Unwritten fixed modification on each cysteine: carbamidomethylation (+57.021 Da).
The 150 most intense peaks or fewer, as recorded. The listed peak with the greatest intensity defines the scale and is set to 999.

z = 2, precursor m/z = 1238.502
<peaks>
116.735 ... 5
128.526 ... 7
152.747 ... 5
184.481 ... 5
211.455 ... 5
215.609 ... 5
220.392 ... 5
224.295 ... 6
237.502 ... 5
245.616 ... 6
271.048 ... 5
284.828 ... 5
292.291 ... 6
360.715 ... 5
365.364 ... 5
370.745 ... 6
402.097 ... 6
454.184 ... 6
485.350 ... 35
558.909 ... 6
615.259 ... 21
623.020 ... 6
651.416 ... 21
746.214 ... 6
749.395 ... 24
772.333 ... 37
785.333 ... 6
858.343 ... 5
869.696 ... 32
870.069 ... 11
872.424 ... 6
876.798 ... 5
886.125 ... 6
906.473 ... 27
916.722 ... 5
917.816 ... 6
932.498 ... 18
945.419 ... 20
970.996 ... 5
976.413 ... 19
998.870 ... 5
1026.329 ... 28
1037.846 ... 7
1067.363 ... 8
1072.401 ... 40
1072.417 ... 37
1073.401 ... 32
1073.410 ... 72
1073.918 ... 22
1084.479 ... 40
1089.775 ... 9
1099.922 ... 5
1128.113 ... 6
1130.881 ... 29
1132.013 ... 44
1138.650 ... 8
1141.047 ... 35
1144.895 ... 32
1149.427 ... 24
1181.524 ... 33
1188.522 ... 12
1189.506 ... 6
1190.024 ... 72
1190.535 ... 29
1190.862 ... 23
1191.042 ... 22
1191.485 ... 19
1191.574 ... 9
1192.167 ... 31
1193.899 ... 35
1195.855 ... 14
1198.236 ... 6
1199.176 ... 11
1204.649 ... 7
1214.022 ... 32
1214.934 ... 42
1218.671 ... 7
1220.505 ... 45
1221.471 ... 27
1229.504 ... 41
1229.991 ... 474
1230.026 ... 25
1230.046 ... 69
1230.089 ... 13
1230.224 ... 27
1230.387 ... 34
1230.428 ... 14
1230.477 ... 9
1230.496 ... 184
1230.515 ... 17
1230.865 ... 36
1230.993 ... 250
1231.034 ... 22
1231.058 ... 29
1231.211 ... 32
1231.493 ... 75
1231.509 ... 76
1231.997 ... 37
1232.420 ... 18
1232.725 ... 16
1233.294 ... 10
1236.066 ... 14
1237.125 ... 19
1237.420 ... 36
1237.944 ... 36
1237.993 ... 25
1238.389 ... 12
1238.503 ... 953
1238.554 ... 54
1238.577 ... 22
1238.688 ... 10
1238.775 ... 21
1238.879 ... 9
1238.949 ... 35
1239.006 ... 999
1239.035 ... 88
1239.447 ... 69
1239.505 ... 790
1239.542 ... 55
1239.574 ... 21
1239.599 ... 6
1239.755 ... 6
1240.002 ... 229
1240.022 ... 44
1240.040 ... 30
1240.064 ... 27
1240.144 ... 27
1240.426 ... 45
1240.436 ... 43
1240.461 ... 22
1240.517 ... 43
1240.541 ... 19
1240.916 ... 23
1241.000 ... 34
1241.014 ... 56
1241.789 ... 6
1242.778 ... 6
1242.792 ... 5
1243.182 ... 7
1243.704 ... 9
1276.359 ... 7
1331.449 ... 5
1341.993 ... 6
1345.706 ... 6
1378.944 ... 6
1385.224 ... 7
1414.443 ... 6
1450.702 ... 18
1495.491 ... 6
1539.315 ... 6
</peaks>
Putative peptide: QEEIDES[+79.9663]DDDLDDKPS[+79.9663]PIKK
Match confidence: uncertain, 60%
Peak assignments: 485.350 [y4] | 749.395 [y6] | 1450.702 [y12] | 615.259 [b5] | 1026.329 [b8] | 651.416 [y6-H3PO4] | 858.343 [y14-NH3^2] | 1189.506 [prec-H3PO4^2] | 1229.504 [prec-H2O^2] | 1229.991 [prec-NH3^2] | 1238.503 [prec^2]

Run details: Sample source (organism): Homo sapiens. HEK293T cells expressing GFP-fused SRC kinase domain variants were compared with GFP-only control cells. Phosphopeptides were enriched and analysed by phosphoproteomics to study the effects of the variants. Enzyme used for proteolysis: trypsin.